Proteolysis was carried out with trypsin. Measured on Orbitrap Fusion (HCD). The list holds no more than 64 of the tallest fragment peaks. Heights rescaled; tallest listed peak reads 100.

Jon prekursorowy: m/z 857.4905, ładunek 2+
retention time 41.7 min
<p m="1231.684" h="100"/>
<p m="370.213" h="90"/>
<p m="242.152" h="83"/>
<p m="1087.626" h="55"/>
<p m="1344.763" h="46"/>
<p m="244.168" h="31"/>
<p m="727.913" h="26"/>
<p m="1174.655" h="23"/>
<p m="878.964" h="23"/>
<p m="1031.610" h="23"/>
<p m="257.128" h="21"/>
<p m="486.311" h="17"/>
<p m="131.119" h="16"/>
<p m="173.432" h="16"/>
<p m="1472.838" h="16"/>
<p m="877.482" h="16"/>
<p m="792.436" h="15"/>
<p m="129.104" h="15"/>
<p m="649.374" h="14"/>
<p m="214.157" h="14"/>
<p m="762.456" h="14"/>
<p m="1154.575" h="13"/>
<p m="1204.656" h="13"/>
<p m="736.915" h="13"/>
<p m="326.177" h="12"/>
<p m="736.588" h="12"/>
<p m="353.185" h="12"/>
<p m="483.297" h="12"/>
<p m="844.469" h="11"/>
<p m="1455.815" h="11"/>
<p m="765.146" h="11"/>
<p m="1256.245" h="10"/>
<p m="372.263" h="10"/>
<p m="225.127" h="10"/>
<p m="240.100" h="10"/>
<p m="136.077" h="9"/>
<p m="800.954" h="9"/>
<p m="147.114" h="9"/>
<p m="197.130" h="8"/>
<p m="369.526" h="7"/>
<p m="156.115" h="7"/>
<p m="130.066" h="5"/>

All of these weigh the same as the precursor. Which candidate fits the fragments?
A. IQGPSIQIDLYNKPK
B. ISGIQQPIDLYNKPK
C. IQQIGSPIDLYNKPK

It is C, IQQIGSPIDLYNKPK. Matched b and y fragment ions: 12 for A, 9 for B and 17 for C.

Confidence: confident
Annotated peaks: 129.104 y_1-H2O | 136.077 imm. Y | 147.114 y_1 | 214.157 a_2 | 225.127 b_2-NH3 | 242.152 b_2 | 244.168 y_2 | 257.128 internal QQ | 326.177 internal PID | 353.185 b_3-NH3 | 370.213 b_3 | 372.263 y_3 | 483.297 b_4 | 486.311 y_4 | 649.374 y_5 | 727.913 y_13-H2O^2 | 736.915 y_13^2 | 762.456 y_6 | 792.436 y_14-NH3^2 | 800.954 y_14^2 | 877.482 y_7 | 1087.626 y_9 | 1174.655 y_10 | 1231.684 y_11 | 1344.763 y_12 | 1455.815 y_13-NH3 | 1472.838 y_13